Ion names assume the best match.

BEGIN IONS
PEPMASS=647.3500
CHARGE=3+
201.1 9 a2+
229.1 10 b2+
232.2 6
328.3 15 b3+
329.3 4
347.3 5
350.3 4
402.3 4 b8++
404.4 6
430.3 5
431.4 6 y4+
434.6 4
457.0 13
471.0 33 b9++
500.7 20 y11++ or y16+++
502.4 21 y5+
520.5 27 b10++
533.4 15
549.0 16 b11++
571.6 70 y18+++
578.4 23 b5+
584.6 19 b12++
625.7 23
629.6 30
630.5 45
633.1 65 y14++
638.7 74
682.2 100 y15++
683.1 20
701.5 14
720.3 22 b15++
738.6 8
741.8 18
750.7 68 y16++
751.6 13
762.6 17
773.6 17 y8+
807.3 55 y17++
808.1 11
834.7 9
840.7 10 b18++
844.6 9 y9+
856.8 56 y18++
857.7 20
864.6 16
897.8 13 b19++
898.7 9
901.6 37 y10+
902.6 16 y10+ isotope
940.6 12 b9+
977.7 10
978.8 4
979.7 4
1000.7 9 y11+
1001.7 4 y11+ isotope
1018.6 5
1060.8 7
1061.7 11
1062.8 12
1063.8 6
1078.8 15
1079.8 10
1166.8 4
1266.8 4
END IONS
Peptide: DIVLHPGAHVGAGVDAGINK
ID confidence: near certain
Alternative assignments: none
Elemental formula: C85H138N26O26
Calculated monoisotopic mass: 1939.0276 Da
Mass error: +0.3 ppm
Bond coverage: 14 of 19
Protein: Probable endonuclease 4 (nfo, A6QHA0)
Taxon: Staphylococcus aureus
Stretches of unproven order: D1-I2, G7-A8, G13-D15, G17-I18

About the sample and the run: The sample originates from Staphylococcus aureus subsp. aureus str. Newman. Recorded for this sample: strain: Newman; material: cells; medium: chemically defined medium without methionine; treatment: methionine addition after methionine deprivation; dose: 10 mM methionine. Digestion enzyme: trypsin. Fragments were measured at unit resolution, so match them within 0.5 m/z.